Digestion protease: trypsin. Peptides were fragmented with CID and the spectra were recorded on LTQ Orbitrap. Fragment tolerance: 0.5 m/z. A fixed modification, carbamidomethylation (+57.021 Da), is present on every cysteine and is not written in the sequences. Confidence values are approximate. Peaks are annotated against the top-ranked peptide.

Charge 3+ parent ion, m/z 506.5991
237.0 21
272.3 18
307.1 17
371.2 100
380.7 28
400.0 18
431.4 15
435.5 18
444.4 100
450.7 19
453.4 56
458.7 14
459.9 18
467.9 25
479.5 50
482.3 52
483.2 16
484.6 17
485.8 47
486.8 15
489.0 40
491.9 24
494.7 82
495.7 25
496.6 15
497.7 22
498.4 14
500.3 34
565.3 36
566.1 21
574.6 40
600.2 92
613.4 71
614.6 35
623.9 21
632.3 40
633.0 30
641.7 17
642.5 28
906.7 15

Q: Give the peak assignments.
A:
ion	m/z
y2	272.3
y3	371.2
y4	500.3
y5	613.4
y6(2+)	380.7
y7(2+)	431.4
y8(2+)	459.9
y11(2+)	641.7
b2	237.0
b5	600.2
b8(2+)	453.4
b10(2+)	574.6
b11(2+)	623.9
y8-H2O(2+)	450.7
b8-H2O(2+)	444.4
b10-H2O(2+)	565.3

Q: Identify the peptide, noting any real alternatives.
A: VHYTVGTM(ox)IEVPR (confident)

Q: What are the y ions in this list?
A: y2, y3, y4, y5, y6, y7, y8 and y11.

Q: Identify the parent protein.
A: Pyruvate, phosphate dikinase (Tb11.02.4150, Q385E1), residues 761 to 773.

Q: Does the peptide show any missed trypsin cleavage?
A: It has none.

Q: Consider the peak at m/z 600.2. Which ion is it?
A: That's b5 at m/z 600.2, in other words the first 5 residues (VHYTV), charge 1+.